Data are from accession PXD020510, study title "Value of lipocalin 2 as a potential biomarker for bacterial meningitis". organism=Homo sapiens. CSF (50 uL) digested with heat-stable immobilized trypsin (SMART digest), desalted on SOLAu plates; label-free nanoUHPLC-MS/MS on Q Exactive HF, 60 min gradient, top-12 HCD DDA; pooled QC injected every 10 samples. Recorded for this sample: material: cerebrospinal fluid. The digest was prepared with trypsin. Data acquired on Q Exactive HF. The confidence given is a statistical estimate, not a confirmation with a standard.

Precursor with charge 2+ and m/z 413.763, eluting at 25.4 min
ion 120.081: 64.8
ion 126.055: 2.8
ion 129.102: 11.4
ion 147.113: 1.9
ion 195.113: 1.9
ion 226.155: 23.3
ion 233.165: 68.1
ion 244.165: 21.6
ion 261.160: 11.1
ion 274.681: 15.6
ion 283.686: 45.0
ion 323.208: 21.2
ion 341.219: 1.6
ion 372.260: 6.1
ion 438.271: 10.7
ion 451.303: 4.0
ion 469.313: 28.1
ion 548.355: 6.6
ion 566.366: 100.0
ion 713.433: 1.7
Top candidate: LFPPKPK [0.90]; alternatively IFPPKPK [0.10]
The sequence fits with Ile and with Leu.
Formula: C42H67N9O8
Calculated mass: 825.5113 Da
Intensity explained: 92%
Backbone bonds with an ion: 6 of 6
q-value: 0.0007
Marked peaks for the first candidate: 120.08 (immonium F), 129.10 (y1-H2O), 147.11 (y1), 195.11 (internal PP), 226.16 (y2-H2O), 233.17 (a2), 244.17 (y2), 261.16 (b2), 283.69 (y5++), 323.21 (internal PPK), 372.26 (y3), 451.30 (y4-H2O), 469.31 (y4), 566.37 (y5), 713.43 (y6)